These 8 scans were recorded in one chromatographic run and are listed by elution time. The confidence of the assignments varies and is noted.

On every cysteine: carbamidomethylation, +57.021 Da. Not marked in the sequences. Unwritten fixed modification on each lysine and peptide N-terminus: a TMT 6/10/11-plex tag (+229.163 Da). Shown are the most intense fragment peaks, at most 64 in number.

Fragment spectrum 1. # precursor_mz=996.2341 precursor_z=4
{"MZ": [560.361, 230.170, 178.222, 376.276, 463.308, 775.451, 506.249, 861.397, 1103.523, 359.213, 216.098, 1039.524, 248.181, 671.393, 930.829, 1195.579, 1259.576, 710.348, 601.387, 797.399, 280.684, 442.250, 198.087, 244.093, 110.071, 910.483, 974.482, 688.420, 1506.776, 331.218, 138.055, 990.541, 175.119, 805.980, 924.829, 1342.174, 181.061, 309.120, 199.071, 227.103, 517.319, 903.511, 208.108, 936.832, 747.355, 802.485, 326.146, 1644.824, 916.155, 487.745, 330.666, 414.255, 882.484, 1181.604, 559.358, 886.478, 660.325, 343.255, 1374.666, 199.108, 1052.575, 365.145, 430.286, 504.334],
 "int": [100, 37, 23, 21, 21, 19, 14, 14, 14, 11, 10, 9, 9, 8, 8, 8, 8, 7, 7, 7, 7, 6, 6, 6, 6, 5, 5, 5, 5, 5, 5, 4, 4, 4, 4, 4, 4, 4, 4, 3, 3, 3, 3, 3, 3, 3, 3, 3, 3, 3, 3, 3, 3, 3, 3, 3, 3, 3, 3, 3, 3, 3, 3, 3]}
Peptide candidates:
#1 EM(+15.99)PGSNIESS(+79.97)PEVEERPAVLSALDQSQSQPSK isolated at M+1 | 70%
#2 EM(+15.99)PGSNIES(+79.97)SPEVEERPAVLSALDQSQSQPSK isolated at M+1 | 15%
#3 EM(+15.99)PGSNIESSPEVEERPAVLS(+79.97)ALDQSQSQPSK isolated at M+1 | 10%
Positional isomers that this scan does not fully resolve.
Measured neutral mass: 3980.907 Da (M+1 peak)
Peak annotations (top candidate): internal QS-H2O at 198.087, internal PE-CO at 199.108, internal QS at 216.098, internal PE at 227.103, intact tag at 230.170, internal DQ at 244.093, y3^2 at 280.684, a1 at 331.218, b1 at 359.213, y1 at 376.276, b2-CH4SO at 442.250, y2 at 463.308, b2 at 506.249, y3 at 560.361, b4 at 660.325, y4-NH3 at 671.393, y4 at 688.420, b5 at 747.355, y5 at 775.451, b6-CH4SO at 797.399, b6 at 861.397, y6-NH3 at 886.478, y6 at 903.511, b7-CH4SO at 910.483, b7 at 974.482, y7 at 990.541, b8-CH4SO at 1039.524, b8 at 1103.523, b10-H3PO4 at 1259.576, b23^2 at 1374.666

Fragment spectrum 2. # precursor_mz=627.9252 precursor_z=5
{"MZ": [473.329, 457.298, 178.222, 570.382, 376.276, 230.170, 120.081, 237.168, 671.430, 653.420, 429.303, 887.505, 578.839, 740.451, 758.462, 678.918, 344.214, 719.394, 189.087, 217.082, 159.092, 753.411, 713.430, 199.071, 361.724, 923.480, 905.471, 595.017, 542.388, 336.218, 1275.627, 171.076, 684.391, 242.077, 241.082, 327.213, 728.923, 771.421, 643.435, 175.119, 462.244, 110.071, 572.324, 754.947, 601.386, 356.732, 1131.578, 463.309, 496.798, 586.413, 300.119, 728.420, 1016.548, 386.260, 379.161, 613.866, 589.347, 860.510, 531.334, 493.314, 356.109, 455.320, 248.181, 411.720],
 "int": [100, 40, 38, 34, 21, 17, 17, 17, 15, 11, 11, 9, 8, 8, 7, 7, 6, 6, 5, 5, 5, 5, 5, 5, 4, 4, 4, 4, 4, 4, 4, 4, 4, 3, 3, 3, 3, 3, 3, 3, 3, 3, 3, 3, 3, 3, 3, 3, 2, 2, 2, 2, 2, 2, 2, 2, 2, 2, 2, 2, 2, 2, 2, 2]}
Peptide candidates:
#1 GGLLTSEEDSGFSTS(+79.97)PKDNSLPK isolated at M+2 | 80%
#2 GGLLTSEEDSGFSTSPKDNS(+79.97)LPK isolated at M+2 | 15%
Positional isomers that this scan does not fully resolve.
Measured neutral mass: 3134.590 Da (M+2 peak)
Peak annotations (top candidate): imm(F) at 120.081, internal TS-H2O at 171.076, internal TS at 189.087, internal SE-H2O at 199.071, internal SE at 217.082, intact tag at 230.170, y2^2 at 237.168, b2 at 344.214, y1 at 376.276, internal SGFS at 379.161, a3 at 429.303, y2-H2O at 455.320, b3 at 457.298, y2 at 473.329, a4 at 542.388, b4 at 570.382, y3 at 586.413, a5 at 643.435, b5-H2O at 653.420, b5 at 671.430, y8^2 at 678.918, internal PKDN at 684.391, y9-H3PO4^2 at 713.430, b6-H2O at 740.451, y9-H2O^2 at 753.411, b6 at 758.462, internal PKDNS at 771.421, b7 at 887.505, b8 at 1016.548, b9 at 1131.578, b11 at 1275.627

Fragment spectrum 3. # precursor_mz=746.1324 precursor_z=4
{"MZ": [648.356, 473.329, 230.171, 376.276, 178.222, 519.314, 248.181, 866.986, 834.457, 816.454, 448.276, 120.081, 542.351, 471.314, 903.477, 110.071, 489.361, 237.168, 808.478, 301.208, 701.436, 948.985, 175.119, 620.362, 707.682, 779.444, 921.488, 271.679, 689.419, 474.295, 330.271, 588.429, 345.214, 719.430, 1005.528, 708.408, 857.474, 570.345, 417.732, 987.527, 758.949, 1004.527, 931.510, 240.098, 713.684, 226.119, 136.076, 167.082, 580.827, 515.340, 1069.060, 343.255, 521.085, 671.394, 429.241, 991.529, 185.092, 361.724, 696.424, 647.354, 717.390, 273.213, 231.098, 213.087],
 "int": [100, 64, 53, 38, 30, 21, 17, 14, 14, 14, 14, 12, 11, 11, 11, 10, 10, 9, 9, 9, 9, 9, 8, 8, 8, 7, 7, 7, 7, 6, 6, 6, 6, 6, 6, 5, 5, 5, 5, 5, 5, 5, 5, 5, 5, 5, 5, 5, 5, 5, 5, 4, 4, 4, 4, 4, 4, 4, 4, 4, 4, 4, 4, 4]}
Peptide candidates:
#1 AFAEVSSTETN(+0.98)DKGLQGFS(+79.97)PK | 90%
Measured neutral mass: 2980.500 Da
Peak annotations: imm(F) at 120.081, internal TE-H2O at 213.087, intact tag at 230.171, internal TE at 231.098, y2^2 at 237.168, y3-H3PO4^2 at 271.679, a1 at 273.213, b1 at 301.208, y4-H3PO4^2 at 345.214, y1 at 376.276, b2 at 448.276, y2 at 473.329, b3 at 519.314, y3-H3PO4 at 542.351, a4 at 620.362, b4 at 648.356, y4-H3PO4 at 689.419, y9-H3PO4^2 at 701.436, y10-H3PO4^2 at 758.949, b6-H2O at 816.454, b6 at 834.457, y12-H3PO4^2 at 866.986, b7-H2O at 903.477, b7 at 921.488, y13-H3PO4^2 at 931.510, b14^2 at 948.985, b8-H2O at 1004.527, b15^2 at 1005.528, y16-H3PO4^2 at 1069.060

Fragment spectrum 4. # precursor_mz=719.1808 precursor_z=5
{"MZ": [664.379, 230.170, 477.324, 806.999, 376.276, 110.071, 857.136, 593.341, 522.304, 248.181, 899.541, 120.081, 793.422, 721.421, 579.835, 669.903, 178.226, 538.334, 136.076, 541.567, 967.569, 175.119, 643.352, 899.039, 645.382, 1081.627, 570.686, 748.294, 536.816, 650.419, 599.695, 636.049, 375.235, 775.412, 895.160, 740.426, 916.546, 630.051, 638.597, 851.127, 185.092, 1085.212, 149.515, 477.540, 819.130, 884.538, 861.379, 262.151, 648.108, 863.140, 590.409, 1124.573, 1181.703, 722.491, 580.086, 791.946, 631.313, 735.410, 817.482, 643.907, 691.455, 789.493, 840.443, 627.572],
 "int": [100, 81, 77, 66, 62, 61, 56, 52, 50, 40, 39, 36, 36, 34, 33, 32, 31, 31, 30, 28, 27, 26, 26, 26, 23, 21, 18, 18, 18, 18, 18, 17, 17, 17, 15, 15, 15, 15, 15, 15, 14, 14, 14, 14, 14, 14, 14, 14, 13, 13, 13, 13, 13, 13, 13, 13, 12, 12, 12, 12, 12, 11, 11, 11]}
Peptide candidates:
#1 KEKPELAEPSHLN(+0.98)GPS(+79.97)SDLEAAFLSR isolated at M+1 | 90%
Measured neutral mass: 3590.868 Da (M+1 peak)
Peak annotations: imm(H) at 110.071, imm(F) at 120.081, y1 at 175.119, internal PS at 185.092, intact tag at 230.170, y2 at 262.151, y3 at 375.235, y4 at 522.304, b8^3 at 538.334, b9^3 at 570.686, y5 at 593.341, b10^3 at 599.695, b11^3 at 645.382, b5^2 at 650.419, y6 at 664.379, b13^3 at 721.421, b14^3 at 740.426, y7-H2O at 775.412, y7 at 793.422, b8^2 at 806.999, b10^2 at 899.039, b10^2 M+1 at 899.541, b11^2 at 967.569, b13^2 at 1081.627

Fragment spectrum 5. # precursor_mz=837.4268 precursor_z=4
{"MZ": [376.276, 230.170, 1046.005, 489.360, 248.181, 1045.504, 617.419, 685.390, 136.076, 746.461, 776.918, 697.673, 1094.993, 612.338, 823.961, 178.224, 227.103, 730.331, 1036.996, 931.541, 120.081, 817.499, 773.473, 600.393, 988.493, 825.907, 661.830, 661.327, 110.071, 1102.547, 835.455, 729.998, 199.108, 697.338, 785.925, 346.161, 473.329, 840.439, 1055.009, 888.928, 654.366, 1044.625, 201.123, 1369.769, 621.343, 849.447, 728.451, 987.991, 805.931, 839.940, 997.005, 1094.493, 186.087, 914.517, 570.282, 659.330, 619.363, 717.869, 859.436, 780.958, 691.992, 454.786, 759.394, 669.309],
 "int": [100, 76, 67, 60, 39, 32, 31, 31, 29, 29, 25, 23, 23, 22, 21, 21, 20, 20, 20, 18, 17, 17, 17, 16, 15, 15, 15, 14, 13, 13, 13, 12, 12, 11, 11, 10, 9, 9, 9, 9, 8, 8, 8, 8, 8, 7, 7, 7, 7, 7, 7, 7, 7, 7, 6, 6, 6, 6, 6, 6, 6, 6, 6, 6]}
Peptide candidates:
#1 LRPSRS(+79.97)AEDLTDGSYDDILNAEQLK isolated at M+2 | 55%
#2 LRPS(+79.97)RSAEDLTDGSYDDILNAEQLK isolated at M+2 | 45%
Positional isomers that this scan does not fully resolve.
Measured neutral mass: 3345.678 Da (M+2 peak)
Peak annotations (top candidate): imm(Y) at 136.076, internal NA at 186.087, intact tag at 230.170, y1 at 376.276, b6-H3PO4^2 at 454.786, y2 at 489.360, y3-NH3 at 600.393, b9-H3PO4^2 at 612.338, y3 at 617.419, b9^2 at 661.327, b9^2 M+1 at 661.830, b10^2 at 717.869, y4-H2O at 728.451, b17^3 at 729.998, b17^3 M+1 at 730.331, y4 at 746.461, b11-H2O^2 at 759.394, b12-H3PO4^2 at 776.918, y5 at 817.499, b12^2 at 825.907, b14-H2O^2 at 888.928, y6-NH3 at 914.517, y6 at 931.541, b16-H3PO4^2 at 987.991, b16-H3PO4^2 M+1 at 988.493, y7 at 1044.625, b17-H3PO4^2 at 1045.504, b17-H3PO4^2 M+1 at 1046.005, b17^2 at 1094.493, b17^2 M+1 at 1094.993

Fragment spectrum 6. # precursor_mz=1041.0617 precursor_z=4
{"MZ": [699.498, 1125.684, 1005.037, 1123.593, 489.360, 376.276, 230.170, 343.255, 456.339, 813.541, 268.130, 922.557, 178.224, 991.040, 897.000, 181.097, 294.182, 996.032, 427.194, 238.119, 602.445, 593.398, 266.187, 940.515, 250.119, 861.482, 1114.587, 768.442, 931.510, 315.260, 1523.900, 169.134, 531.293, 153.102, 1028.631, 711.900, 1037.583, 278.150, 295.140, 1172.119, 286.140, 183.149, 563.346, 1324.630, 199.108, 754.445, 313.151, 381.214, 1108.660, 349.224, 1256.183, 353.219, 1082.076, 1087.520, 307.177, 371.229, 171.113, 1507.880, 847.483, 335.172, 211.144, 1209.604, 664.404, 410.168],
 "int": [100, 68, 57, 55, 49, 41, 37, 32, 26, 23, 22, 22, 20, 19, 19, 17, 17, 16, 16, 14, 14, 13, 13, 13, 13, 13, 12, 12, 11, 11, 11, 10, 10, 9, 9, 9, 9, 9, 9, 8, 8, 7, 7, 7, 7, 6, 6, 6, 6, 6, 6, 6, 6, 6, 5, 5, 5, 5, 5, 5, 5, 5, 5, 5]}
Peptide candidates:
#1 LIHTLDDRTQLWASEPGT(+79.97)PPVPTSLPSQNPILK isolated at M+1 | 95%
Measured neutral mass: 4160.218 Da (M+1 peak)
Peak annotations: internal PT-CO at 171.113, internal PT-H2O at 181.097, internal LP-CO at 183.149, internal PT at 199.108, internal LP at 211.144, intact tag at 230.170, internal PTS-H2O at 268.130, internal PTS at 286.140, internal PPV at 294.182, internal PSQ-H2O at 295.140, internal PSQ at 313.151, a1 at 315.260, b1 at 343.255, y1 at 376.276, internal PSQN at 427.194, b2 at 456.339, y2 at 489.360, y8^2 at 563.346, b3 at 593.398, y3 at 602.445, y4 at 699.498, b10^2 at 711.900, b11^2 at 768.442, y5 at 813.541, b12^2 at 861.482, b13^2 at 897.000, b6 at 922.557, b14-H2O^2 at 931.510, b14^2 at 940.515, y16-NH3^2 at 991.040, b15-H2O^2 at 996.032, b15^2 at 1005.037, y7 at 1028.631, b7 at 1037.583, b17^2 at 1082.076, y8-NH3 at 1108.660, b18-H3PO4^2 at 1123.593, y8 at 1125.684, b19-H3PO4^2 at 1172.119, y12 at 1523.900

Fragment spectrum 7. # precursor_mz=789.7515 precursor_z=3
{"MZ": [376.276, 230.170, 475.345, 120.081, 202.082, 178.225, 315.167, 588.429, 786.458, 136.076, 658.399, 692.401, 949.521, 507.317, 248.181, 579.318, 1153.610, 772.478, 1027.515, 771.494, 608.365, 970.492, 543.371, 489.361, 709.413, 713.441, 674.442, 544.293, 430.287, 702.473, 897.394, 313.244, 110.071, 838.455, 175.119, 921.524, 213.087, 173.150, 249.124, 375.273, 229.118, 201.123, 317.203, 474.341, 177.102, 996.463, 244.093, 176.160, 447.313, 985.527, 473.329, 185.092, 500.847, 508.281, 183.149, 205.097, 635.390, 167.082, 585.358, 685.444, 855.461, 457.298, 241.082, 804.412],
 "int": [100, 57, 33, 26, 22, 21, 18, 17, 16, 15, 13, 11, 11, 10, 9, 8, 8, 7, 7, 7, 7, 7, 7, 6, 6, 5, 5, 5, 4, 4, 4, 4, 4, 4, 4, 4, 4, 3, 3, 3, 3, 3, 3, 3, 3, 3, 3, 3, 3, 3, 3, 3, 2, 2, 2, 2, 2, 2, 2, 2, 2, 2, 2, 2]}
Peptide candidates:
#1 SLIDQYFGVEFETTMK isolated at M+1 | 99%
Measured neutral mass: 2366.233 Da (M+1 peak)
Peak annotations: imm(F) at 120.081, imm(Y) at 136.076, internal FG-CO at 177.102, internal ID-CO at 201.123, internal FG at 205.097, internal ID at 229.118, intact tag at 230.170, internal DQ at 244.093, b1 at 317.203, y1 at 376.276, b2 at 430.287, y2 at 507.317, b3 at 543.371, y3 at 608.365, b4 at 658.399, y4 at 709.413, b5 at 786.458, y5 at 838.455, a6 at 921.524, b6 at 949.521, y6 at 985.527, b8 at 1153.610

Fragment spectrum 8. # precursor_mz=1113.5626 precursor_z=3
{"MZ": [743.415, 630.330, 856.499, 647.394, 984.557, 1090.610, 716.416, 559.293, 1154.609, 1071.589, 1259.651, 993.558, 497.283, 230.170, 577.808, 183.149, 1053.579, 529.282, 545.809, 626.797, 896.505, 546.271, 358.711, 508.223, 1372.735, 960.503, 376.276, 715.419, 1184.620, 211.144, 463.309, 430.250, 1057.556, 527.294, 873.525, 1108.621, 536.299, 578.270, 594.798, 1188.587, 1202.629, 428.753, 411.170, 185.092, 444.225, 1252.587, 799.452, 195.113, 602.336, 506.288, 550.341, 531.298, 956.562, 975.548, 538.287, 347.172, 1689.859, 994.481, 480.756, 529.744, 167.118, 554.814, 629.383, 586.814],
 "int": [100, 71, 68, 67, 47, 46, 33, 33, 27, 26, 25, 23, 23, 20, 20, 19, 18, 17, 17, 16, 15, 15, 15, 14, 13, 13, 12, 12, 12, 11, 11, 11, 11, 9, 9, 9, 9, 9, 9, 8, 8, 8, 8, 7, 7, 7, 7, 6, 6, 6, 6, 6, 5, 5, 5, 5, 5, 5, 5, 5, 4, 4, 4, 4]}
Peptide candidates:
#1 EAEALLQSMGLTTDSPIVPPPM(+15.99)S(+79.97)PSSK isolated at M+1 | 95%
Measured neutral mass: 3337.666 Da (M+1 peak)
Peak annotations: internal PP-CO at 167.118, internal PI-CO at 183.149, internal SP at 185.092, internal PP at 195.113, internal PI at 211.144, intact tag at 230.170, y5-H3PO4^2 at 358.711, y1 at 376.276, b2 at 430.250, y2 at 463.309, y7-H3PO4^2 at 480.756, y8-H3PO4^2 at 529.282, y7^2 at 529.744, a3 at 531.298, y8-CH4SO^2 at 546.271, y3 at 550.341, b3 at 559.293, y9-H3PO4^2 at 577.808, y8^2 at 578.270, y9-CH4SO^2 at 594.798, a4 at 602.336, y9^2 at 626.797, y4-H2O at 629.383, b4 at 630.330, y4 at 647.394, a5 at 715.419, y5-H3PO4 at 716.416, b5 at 743.415, b6 at 856.499, a7 at 956.562, y7-H3PO4 at 960.503, b7 at 984.557, y7-CH4SO at 994.481, b8-H2O at 1053.579, y8-H3PO4 at 1057.556, b8 at 1071.589, y9-H3PO4 at 1154.609, b9-H2O at 1184.620, y9-CH4SO at 1188.587, b9 at 1202.629, y9 at 1252.587, b10 at 1259.651, b11 at 1372.735, b14 at 1689.859

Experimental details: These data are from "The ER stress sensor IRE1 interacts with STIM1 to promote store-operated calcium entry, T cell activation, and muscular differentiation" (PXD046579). The origin of the sample is Mus musculus. Sample details: strain: mouse embryonic fibroblasts; material: cells; medium: 25 mM glucose medium; extract: Fe-NTA phosphopeptide enrichment; mixed genotypes: IRE1 knockout and IRE1 knockout with IRE1-HA re-expression. Digestion of the proteins employed trypsin. Instrument: Orbitrap Fusion Lumos, HCD.